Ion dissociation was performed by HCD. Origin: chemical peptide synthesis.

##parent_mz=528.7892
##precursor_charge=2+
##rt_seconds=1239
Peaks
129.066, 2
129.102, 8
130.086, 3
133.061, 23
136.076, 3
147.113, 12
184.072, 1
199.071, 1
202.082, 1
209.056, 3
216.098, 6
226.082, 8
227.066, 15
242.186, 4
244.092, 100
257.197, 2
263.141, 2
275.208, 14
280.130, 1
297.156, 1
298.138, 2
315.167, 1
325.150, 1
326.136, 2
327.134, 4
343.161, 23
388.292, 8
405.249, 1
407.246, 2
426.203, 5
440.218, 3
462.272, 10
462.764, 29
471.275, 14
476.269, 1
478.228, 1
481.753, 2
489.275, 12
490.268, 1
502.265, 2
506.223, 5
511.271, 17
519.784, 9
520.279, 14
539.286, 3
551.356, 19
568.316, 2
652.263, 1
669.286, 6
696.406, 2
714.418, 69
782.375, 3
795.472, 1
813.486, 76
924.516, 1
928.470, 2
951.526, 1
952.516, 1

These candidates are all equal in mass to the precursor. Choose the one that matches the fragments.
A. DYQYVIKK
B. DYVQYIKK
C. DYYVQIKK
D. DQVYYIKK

The answer is D, DQVYYIKK. b and y ions with a match: 6 for A, 8 for B, 6 for C and 13 for D.

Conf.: confident
Peaks accounted for: 147.113: y1 | 275.208: y2 | 388.292: y3 | 551.356: y4 | 714.418: y5 | 813.486: y6 | 407.246: y6^2+ | 471.275: y7^2+ | 244.092: b2 | 343.161: b3 | 506.223: b4 | 669.286: b5 | 782.375: b6 | 129.102: y1-18 | 130.086: y1-17 | 257.197: y2-18 | 924.516: y7-17 | 462.764: y7-17^2+ | 226.082: b2-18 | 227.066: b2-17 | 325.150: b3-18 | 326.136: b3-17 | 652.263: b5-17 | 216.098: a2 | 315.167: a3 | 478.228: a4 | 519.784: precursor-18^2+ | 520.279: precursor-17^2+ | 242.186: int IK | 263.141: int VY | 327.134: int YY | 405.249: int YIK | 426.203: int VYY | 440.218: int YYI | 539.286: int VYYI | 568.316: int YYIK | 136.076: Imm-Y